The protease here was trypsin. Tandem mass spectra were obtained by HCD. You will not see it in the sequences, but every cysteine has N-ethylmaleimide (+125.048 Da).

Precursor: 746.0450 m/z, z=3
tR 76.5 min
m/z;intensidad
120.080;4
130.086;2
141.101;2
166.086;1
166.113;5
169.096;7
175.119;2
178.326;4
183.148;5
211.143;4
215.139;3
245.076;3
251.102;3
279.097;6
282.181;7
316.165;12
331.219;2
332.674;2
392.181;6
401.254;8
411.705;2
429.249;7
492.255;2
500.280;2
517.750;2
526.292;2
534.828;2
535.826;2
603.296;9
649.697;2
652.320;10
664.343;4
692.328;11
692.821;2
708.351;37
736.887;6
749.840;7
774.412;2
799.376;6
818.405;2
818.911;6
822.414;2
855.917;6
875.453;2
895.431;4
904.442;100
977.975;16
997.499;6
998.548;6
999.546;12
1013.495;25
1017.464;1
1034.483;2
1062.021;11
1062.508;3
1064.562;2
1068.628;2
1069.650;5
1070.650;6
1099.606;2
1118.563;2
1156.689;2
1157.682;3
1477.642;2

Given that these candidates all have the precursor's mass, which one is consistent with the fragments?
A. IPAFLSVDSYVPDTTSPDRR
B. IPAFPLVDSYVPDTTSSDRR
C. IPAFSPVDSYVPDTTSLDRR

Option B, IPAFPLVDSYVPDTTSSDRR. How many b and y ions match? 10 for A, 17 for B and 10 for C.

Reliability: 0.99
Ion assignments:
904.44: y16++
708.35: y19+++
1013.50: y18++
977.98: y17++
316.17: PAF internal
692.33: y12++
1062.02: y19++
652.32: y17+++
401.25: a4
282.18: b3
429.25: b4
749.84: y13++
169.10: PA internal
799.38: y14++
855.92: y15++
166.11: y2++
183.15: a2
895.43: y16-H2O++
211.14: b2
120.08: Imm-F
251.10: SY internal
331.22: y2
175.12: y1
1118.56: precursor++
141.10: PA-CO internal
411.71: y7++
1034.48: y9
517.75: y9++
1017.46: y9-NH3